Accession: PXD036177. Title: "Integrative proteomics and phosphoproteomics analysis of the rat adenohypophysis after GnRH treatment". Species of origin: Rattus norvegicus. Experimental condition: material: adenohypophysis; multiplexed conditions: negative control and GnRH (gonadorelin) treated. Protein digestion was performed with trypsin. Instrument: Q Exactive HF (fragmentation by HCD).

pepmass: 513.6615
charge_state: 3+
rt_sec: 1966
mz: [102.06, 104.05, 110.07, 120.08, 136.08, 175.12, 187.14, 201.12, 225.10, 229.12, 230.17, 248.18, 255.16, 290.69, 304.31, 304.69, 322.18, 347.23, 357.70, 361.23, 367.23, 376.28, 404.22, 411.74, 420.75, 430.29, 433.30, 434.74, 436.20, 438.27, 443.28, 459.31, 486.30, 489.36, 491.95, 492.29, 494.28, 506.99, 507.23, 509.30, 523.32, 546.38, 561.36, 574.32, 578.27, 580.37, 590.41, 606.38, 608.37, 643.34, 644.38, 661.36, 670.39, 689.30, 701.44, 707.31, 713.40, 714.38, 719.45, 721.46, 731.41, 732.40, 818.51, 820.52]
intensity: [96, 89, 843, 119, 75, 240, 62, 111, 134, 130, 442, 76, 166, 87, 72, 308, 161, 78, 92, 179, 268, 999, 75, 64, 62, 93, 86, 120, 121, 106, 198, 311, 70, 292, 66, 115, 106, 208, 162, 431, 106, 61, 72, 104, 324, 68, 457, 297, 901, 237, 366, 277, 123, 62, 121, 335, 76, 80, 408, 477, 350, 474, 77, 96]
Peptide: [TMT6plex]-HAAVLVETIK[TMT6plex] (confidence 0.99)
Chemical formula: C65[13C]8H125N15[15N]2O18
Monoisotopic mass: 1537.9598 Da
Error: +1.9 ppm
Backbone bonds with an ion: 9 of 9
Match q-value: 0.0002
Protein match: CLIP-associating protein 2 (Clasp2, Q99JD4)
Position in protein: 257-266
Taxon: Rattus norvegicus
Order not shown by the fragments: none
Labelled peaks: {"imm E": 102.06, "imm H": 110.07, "int VE-CO": 201.12, "int VE": 229.12, "whole tag": 230.17, "b3^2+": 255.16, "b4^2+": 304.69, "b5^2+": 361.23, "b1": 367.23, "y1": 376.28, "b2": 438.27, "y2": 489.36, "b3": 509.30, "y3": 590.41, "b4": 608.37, "y4-H2O": 701.44, "y4": 719.45, "b5": 721.46, "b6": 820.52}
Probably mixed in: [TMT6plex]-AAAMSAVEAATC[Carbamidomethyl]R, 3+, precursor 513.26. Ions: y1 175.12, y3 436.20, b3 443.28, y4 507.23, b4 574.32, y5 578.27, b5 661.36, y6 707.31, b6 732.40